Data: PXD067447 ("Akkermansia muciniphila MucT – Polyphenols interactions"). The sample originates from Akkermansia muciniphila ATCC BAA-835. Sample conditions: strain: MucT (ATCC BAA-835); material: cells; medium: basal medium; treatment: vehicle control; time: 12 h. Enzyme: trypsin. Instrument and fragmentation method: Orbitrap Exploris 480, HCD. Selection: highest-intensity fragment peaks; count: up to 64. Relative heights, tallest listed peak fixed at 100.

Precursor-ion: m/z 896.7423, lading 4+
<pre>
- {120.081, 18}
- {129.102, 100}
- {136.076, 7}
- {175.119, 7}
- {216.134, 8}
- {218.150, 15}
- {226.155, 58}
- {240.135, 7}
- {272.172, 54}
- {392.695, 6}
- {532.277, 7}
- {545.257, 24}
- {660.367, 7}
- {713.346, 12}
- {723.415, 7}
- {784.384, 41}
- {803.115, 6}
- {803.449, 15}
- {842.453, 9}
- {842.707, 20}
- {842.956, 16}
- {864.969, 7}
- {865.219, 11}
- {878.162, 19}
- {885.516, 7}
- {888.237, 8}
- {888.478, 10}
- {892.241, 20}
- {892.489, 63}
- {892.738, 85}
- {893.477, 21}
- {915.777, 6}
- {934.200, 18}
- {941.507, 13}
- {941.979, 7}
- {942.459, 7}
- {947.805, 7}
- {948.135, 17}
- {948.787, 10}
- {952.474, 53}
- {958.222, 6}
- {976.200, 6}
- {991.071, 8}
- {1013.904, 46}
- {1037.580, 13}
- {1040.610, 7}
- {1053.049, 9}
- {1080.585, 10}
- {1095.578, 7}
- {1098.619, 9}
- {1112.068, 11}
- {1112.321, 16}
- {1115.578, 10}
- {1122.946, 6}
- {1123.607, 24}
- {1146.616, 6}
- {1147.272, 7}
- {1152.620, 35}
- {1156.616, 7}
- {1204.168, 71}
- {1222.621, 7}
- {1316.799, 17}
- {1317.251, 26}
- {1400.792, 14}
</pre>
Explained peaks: [(218.150, "y2"), (532.277, "y5"), (660.367, "y6"), (991.071, "y17++"), (1040.610, "y18++"), (1204.168, "y21++"), (803.115, "y21+++"), (878.162, "y23+++"), (1400.792, "y25++"), (934.200, "y25+++"), (1013.904, "y28+++"), (1037.580, "y29+++"), (1080.585, "y30+++"), (1123.607, "y31+++"), (842.956, "y31++++"), (1152.620, "y32+++"), (216.134, "b2"), (545.257, "b5"), (713.346, "b7"), (784.384, "b8"), (392.695, "b8++"), (952.474, "b10"), (1122.946, "b31+++"), (1146.616, "b32+++"), (129.102, "y1-H2O"), (892.241, "prec-H2O++++"), (892.489, "prec-NH3++++"), (226.155, "int PK"), (240.135, "int APA"), (803.449, "y21+++ M+1"), (892.738, "prec-NH3++++ M+1")]
Likeliest peptide: KSEEAPAAPAPKPDDVVLLEQIRDILQKQADAK (prob. 90%)
Modified residues: none; Elemental formula: C157H263N43O52; Theoretical neutral mass: 3582.9257 Da; Matched intensity: 68%; Bonds covered: 15 of 32; Source protein: Large-conductance mechanosensitive channel (mscL, B2UQG9); Location: 105-137; Neutral mass: 3582.940 Da; Order taken from the database: P6-A7, P9-A10, P11-K12, P13-D15, V17-Q27, Q29-D31